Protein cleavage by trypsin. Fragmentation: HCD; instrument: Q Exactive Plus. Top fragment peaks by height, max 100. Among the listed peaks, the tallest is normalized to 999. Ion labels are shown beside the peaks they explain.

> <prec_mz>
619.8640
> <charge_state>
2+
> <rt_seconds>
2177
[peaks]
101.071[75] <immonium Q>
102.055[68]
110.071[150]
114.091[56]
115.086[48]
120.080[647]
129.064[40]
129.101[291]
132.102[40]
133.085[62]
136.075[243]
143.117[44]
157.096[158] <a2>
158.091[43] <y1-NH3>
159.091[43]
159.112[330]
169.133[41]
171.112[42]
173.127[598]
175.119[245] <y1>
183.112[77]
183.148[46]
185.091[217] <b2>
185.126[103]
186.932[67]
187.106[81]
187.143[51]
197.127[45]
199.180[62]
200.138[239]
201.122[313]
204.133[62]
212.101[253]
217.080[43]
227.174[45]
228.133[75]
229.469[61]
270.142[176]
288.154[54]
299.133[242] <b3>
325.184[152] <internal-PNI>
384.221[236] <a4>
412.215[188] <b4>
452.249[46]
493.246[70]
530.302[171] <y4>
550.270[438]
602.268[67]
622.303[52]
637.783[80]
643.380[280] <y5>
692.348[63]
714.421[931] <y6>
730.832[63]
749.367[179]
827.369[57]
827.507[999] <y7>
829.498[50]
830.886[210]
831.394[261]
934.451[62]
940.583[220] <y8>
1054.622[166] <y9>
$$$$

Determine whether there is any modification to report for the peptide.
The answer is no.

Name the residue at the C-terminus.
Residue: arginine (R).

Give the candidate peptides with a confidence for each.
SPNILALNIQR (99%)